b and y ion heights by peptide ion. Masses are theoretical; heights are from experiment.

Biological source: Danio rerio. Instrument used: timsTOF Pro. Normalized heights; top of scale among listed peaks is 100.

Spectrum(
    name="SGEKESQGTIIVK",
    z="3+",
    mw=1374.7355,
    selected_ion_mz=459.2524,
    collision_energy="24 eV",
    ions=[(246.181, 60, "y2"), (266.124, 52, "b5++"), (274.103, 55, "b3"), (287.202, 65, "y5++"), (309.640, 27, "b6++"), (359.265, 25, "y3"), (373.669, 58, "b7++"), (402.198, 53, "b4"), (472.349, 100, "y4"), (531.241, 15, "b5"), (551.827, 54, "y10++"), (573.397, 26, "y5"), (615.322, 10, "b12++"), (616.348, 63, "y11++"), (618.273, 100, "b6"), (630.419, 85, "y6"), (644.859, 42, "y12++"), (803.353, 23, "b8"), (845.509, 32, "y8"), (974.552, 25, "y9")]
)

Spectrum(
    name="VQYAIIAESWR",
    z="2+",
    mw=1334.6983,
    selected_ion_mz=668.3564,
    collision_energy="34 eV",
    ions=[(228.134, 99, "b2"), (361.198, 55, "y2"), (391.198, 38, "b3"), (448.230, 13, "y3"), (462.235, 59, "b4"), (575.319, 55, "b5"), (577.273, 35, "y4"), (648.310, 31, "y5"), (688.403, 52, "b6"), (761.394, 70, "y6"), (874.478, 34, "y7"), (945.515, 46, "y8"), (1108.579, 100, "y9")]
)

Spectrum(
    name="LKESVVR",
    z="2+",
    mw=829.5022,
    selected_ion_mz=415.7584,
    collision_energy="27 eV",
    ions=[(242.186, 19, "b2"), (274.187, 11, "y2"), (371.229, 4, "b3"), (373.256, 15, "y3"), (460.288, 38, "y4"), (557.329, 3, "b5"), (589.330, 100, "y5"), (656.398, 10, "b6"), (717.425, 29, "y6")]
)

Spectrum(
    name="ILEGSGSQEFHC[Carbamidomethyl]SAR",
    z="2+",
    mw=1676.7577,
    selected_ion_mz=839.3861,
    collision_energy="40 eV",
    ions=[(227.175, 23, "b2"), (333.188, 28, "y3"), (356.218, 45, "b3"), (413.239, 16, "b4"), (493.219, 100, "y4"), (500.271, 15, "b5"), (557.293, 46, "b6"), (630.278, 30, "y5"), (644.325, 9, "b7"), (772.384, 25, "b8"), (777.346, 40, "y6"), (901.426, 7, "b9"), (906.389, 17, "y7"), (1034.447, 15, "y8"), (1048.495, 18, "b10"), (1121.479, 26, "y9"), (1178.501, 8, "y10"), (1185.553, 21, "b11"), (1265.533, 16, "y11"), (1345.584, 6, "b12")]
)

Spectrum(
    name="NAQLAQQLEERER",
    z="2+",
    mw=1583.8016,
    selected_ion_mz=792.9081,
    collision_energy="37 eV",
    ions=[(314.146, 69, "b3"), (427.230, 51, "b4"), (460.263, 100, "y3"), (626.326, 40, "b6"), (754.384, 62, "b7"), (996.511, 56, "b9")]
)

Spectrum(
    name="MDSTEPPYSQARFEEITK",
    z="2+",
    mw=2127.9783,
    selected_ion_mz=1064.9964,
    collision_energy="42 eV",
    ions=[(247.075, 100, "b2"), (248.160, 56, "y2"), (334.107, 54, "b3"), (361.245, 67, "y3"), (490.287, 79, "y4"), (564.197, 52, "b5"), (619.330, 71, "y5"), (661.250, 92, "b6")]
)

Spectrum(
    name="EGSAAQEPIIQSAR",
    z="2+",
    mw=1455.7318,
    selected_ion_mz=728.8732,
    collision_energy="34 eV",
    ions=[(333.188, 9, "y3"), (345.140, 17, "b4"), (416.178, 79, "b5"), (461.247, 39, "y4"), (544.236, 44, "b6"), (574.331, 43, "y5"), (673.279, 8, "b7"), (687.415, 18, "y6"), (770.332, 9, "b8"), (784.468, 100, "y7"), (883.416, 40, "b9"), (913.510, 75, "y8"), (1041.569, 35, "y9"), (1112.606, 15, "y10"), (1124.558, 35, "b11")]
)

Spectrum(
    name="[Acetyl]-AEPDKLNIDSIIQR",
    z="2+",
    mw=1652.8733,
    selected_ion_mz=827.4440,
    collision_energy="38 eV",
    ions=[(303.178, 13, "y2"), (340.150, 25, "b3"), (416.262, 7, "y3"), (455.177, 29, "b4"), (529.346, 70, "y4"), (616.378, 69, "y5"), (696.356, 63, "b6"), (731.405, 62, "y6"), (810.399, 28, "b7"), (844.489, 27, "y7"), (923.483, 8, "b8"), (958.532, 100, "y8"), (1038.510, 27, "b9"), (1071.616, 47, "y9"), (1199.711, 15, "y10")]
)

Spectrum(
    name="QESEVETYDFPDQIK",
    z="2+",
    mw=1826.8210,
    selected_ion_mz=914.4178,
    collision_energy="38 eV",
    ions=[(258.108, 33, "b2"), (260.197, 25, "y2"), (345.140, 15, "b3"), (388.255, 100, "y3"), (474.183, 30, "b4"), (503.282, 20, "y4"), (573.251, 65, "b5"), (600.335, 78, "y5"), (702.294, 39, "b6"), (747.404, 42, "y6"), (803.342, 35, "b7"), (862.430, 16, "y7"), (966.405, 18, "b8"), (1025.494, 38, "y8"), (1081.432, 9, "b9"), (1126.542, 29, "y9"), (1255.584, 14, "y10"), (1354.652, 19, "y11")]
)

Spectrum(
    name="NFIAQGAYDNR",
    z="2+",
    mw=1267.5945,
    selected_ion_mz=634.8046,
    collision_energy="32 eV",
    ions=[(262.119, 3, "b2"), (289.162, 8, "y2"), (375.203, 33, "b3"), (404.189, 21, "y3"), (446.240, 5, "b4"), (567.252, 24, "y4"), (574.298, 8, "b5"), (631.320, 5, "b6"), (638.289, 18, "y5"), (695.311, 100, "y6"), (702.357, 6, "b7"), (823.369, 38, "y7"), (894.406, 84, "y8"), (980.447, 5, "b9"), (1007.490, 14, "y9")]
)